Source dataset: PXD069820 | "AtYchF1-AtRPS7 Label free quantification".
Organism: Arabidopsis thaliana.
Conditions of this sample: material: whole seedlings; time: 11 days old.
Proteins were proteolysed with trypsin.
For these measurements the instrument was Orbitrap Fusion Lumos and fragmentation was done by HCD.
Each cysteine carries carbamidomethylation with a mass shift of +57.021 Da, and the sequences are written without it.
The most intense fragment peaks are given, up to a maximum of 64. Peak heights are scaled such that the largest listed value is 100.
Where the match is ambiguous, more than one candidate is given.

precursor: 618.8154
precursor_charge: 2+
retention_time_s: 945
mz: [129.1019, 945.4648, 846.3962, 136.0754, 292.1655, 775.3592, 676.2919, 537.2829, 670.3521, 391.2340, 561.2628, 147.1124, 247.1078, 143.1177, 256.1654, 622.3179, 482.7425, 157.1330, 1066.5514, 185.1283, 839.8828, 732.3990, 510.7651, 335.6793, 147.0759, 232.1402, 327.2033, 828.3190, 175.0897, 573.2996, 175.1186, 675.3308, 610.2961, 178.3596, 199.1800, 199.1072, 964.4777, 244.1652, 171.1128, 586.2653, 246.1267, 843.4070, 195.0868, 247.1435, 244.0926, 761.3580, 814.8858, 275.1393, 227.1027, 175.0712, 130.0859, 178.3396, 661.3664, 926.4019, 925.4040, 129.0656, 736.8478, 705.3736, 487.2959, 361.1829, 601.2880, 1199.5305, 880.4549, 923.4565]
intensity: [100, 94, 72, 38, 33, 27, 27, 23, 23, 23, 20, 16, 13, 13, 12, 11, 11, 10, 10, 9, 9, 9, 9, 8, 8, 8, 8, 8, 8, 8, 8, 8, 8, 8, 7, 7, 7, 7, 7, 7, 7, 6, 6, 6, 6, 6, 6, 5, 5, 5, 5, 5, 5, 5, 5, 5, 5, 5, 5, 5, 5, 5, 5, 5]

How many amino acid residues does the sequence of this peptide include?
Peptide length = 11 residues.

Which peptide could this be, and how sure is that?
YKVAVDAEEGR (99%)

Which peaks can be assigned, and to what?
136.08	imm Y
143.12	int VA-28
171.11	int VA
175.12	y1
232.14	y2
275.14	b2-17
292.17	b2
361.18	y3
391.23	b3
537.28	y10^2
561.26	y5
610.30	p-17^2
676.29	y6
775.36	y7
846.40	y8
945.46	y9